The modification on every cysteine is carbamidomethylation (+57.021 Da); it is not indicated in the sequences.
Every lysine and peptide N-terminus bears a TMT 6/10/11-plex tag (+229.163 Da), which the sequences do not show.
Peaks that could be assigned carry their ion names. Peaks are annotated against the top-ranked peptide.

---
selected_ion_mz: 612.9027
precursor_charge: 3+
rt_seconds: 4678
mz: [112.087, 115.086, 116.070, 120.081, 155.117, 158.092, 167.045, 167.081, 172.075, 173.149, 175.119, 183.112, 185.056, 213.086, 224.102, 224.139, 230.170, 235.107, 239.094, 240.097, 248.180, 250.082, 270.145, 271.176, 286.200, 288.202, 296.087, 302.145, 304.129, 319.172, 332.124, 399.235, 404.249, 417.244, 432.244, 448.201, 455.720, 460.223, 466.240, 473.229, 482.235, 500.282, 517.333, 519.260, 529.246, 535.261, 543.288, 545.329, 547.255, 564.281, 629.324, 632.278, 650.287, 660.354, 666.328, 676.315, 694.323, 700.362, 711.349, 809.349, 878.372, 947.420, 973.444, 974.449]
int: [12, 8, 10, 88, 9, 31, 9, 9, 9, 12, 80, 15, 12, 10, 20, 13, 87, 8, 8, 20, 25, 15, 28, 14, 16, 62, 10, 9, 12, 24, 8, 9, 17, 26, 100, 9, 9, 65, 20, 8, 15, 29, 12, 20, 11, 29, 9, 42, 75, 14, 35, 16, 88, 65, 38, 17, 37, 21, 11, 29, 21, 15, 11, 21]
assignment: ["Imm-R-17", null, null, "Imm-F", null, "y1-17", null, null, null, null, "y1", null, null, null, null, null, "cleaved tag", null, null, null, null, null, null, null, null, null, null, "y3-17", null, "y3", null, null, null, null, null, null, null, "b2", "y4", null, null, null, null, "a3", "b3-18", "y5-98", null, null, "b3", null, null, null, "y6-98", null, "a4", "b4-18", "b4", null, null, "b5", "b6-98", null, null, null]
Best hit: DDSFDS(+79.97)LDS(+79.97)FGSR
Reliability: 99%
Mods: phosphorylation on S6 and phosphorylation on S9
Molecular formula: C68[13C]4H108N17[15N]O34P2
Precursor mass error: +0.4 ppm
Precursor neutral mass: 1835.686 Da
Order not shown by the fragments: D1-D2, S6-S9, G11-S12

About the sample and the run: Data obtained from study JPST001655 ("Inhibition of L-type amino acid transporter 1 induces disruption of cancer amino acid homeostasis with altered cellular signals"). In terms of species, the sample is from Homo sapiens. Proteolysis: trypsin. Source instrument: Q Exactive.